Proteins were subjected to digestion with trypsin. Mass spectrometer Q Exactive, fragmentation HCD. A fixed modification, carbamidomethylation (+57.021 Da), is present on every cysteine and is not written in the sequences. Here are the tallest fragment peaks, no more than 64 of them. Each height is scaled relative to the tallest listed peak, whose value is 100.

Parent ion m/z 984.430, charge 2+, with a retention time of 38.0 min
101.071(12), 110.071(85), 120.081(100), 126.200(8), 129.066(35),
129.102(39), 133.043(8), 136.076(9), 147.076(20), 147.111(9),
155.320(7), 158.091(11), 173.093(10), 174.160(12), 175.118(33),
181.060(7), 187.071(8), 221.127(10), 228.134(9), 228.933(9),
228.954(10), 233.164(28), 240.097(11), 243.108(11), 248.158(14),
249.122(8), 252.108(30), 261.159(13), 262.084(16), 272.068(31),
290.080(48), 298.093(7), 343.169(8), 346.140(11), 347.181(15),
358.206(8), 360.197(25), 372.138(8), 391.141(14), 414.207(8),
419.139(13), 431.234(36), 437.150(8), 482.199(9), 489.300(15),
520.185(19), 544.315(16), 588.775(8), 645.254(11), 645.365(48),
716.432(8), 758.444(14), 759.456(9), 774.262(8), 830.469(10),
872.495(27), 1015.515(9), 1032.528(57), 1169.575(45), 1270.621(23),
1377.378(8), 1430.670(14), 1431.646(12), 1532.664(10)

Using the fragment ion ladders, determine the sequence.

Neutral mass 1966.845 Da (precursor m/z 984.430, 2+).

Stepping through the y ions from the C-terminus, beginning from water plus a proton (19.018):
y1 175.118: +156.100 = R
y3 360.197: +185.079 = a mass that would fit A + N, or G + Q
y4 431.234: +71.037 = A
y5 544.315: +113.081 = L/I
y6 645.365: +101.050 = T
y7 758.444: +113.079 = L/I
y8 872.495: +114.051 = N
y9 1032.528: +160.033 = C(+57.02)
y10 1169.575: +137.047 = H
y11 1270.621: +101.046 = T
y12 1430.670: +160.049 = C(+57.02)
Difference between MH+ and the last y ion: 537.18 = a gap, not read here

b series, read from the N-terminus, starting from a proton (1.007):
b2 290.080: +289.073 = a mass that would fit C(+57.02) + E
b3 437.150: +147.070 = F

Given the precursor mass, the b ion at 437.150 and the y ion at 1430.670 break bonds that are 101.04 apart: T

That gives [289.073]FTCTHCNLTLA[185.079]R; these steps do not settle the rest. L is written for L/I.

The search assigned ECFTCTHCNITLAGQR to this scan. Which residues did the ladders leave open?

289.073 = EC[+57.0215] (calculated 289.073)
185.079 = GQ (calculated 185.080)
The peptide's calculated mass is 1966.845 Da.

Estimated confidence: 0.99
Peaks accounted for: 175.118 y1, 360.197 y3, 431.234 y4, 544.315 y5, 645.365 y6, 758.444 y7, 872.495 y8, 1032.528 y9, 1169.575 y10, 1270.621 y11, 1430.670 y12, 290.080 b2, 437.150 b3, 158.091 y1-NH3, 343.169 y3-NH3, 414.207 y4-NH3, 1015.515 y9-NH3, 272.068 b2-H2O, 419.139 b3-H2O, 520.185 b4-H2O, 262.084 a2, 129.066 int AG, 221.127 int FT-CO, 228.134 int NI, 249.122 int FT, 298.093 int HC, 101.071 immonium Q, 110.071 immonium H, 120.081 immonium F, 133.043 immonium C(cam)